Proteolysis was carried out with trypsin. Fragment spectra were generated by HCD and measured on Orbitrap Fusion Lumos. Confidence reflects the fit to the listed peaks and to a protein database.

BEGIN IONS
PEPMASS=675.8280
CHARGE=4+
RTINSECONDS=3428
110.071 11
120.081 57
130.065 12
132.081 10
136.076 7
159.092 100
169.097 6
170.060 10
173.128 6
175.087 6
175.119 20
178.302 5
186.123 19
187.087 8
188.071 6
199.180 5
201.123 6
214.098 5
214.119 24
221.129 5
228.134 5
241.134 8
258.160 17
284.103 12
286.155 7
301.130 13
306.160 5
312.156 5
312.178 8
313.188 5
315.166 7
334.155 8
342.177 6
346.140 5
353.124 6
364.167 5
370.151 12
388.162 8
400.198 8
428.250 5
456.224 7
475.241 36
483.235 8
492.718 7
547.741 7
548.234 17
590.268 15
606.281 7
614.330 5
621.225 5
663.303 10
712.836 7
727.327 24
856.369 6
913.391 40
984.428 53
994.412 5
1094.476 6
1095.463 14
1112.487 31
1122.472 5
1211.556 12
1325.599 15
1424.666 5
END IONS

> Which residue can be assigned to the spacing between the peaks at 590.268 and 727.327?
Delta = 137.059; match: histidine (H) (residue mass 137.059).

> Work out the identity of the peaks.
immonium H: 110.071
immonium F: 120.081
immonium Y: 136.076
immonium W: 159.092
int(SI-CO): 173.128
y1: 175.119
int(VN-CO): 186.123
int(SI): 201.123
int(VN): 214.119
int(VQ): 228.134
int(WV-CO): 258.160
b2-NH3: 284.103
int(WV): 286.155
b2: 301.130
int(FW-CO): 306.160
y2: 312.178
int(VNV): 313.188
int(NSI): 315.166
int(FW): 334.155
int(NVQ): 342.177
y5++: 364.167
b3-H2O: 370.151
b3: 388.162
int(WVN): 400.198
int(NSIL): 428.250
y3: 475.241
b4-H2O: 483.235
y8++: 492.718
y9-H2O++: 547.741
y9-NH3++: 548.234
y4: 590.268
y10++: 606.281
b5: 614.330
y11++: 663.303
y12++: 712.836
y5: 727.327
y6: 856.369
y7: 913.391
y8: 984.428
y9-H2O: 1094.476
y9-NH3: 1095.463
y9: 1112.487
y10: 1211.556
y11: 1325.599
y12: 1424.666

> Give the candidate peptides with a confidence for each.
- WNSILLDTFWVNVQAGEHDYHR | 0.99

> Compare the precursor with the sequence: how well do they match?
Using the theoretical m/z of 675.8293, one obtains an error of -1.9 ppm.

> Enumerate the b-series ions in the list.
b2, b3 and b5.